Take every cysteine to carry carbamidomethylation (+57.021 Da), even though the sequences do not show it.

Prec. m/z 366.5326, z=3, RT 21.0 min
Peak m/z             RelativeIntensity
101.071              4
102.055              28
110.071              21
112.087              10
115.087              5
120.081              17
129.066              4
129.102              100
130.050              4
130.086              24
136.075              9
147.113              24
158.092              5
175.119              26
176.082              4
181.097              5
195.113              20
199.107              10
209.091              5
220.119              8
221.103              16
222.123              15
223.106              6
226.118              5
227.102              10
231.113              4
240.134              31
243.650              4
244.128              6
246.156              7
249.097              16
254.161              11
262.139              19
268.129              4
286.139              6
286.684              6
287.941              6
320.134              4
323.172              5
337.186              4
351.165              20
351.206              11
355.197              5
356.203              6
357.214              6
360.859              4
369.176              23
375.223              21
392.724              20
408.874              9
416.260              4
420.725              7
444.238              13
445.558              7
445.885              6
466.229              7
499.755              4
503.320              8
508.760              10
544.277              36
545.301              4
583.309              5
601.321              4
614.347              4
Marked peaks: y1 at 147.113, y3 at 375.223, y4 at 503.320, b2 at 240.134, b3 at 369.176, y1-H2O at 129.102, y1-NH3 at 130.086, y3-H2O at 357.214, y4-NH3++ at 243.650, y6-H2O++ at 356.203, y7-H2O++ at 420.725, b2-H2O at 222.123, b2-NH3 at 223.106, b3-H2O at 351.165, prec-NH3+++ at 360.859, int. EPK-H2O at 337.186, int. EPK at 355.197, imm Q at 101.071, imm E at 102.055
Assignment: [Gln->pyro-Glu]-QKEEPKEVK, highly likely, 95%
Chemical formula: C48H80N12O17; Calculated monoisotopic mass: 1096.5764 Da; Precursor error: -0.4 ppm; Explained intensity: 45%; Protein match: Neutrophil cytosol factor 2 (NCF2, P19878); Organism: Homo sapiens

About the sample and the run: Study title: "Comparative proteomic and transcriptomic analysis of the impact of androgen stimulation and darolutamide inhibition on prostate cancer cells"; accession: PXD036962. The analysed material came from Homo sapiens. The sample: strain: VCaP; material: prostate cancer cell line. Proteins were subjected to digestion with trypsin. Which instrument and fragmentation? Q Exactive Plus and HCD.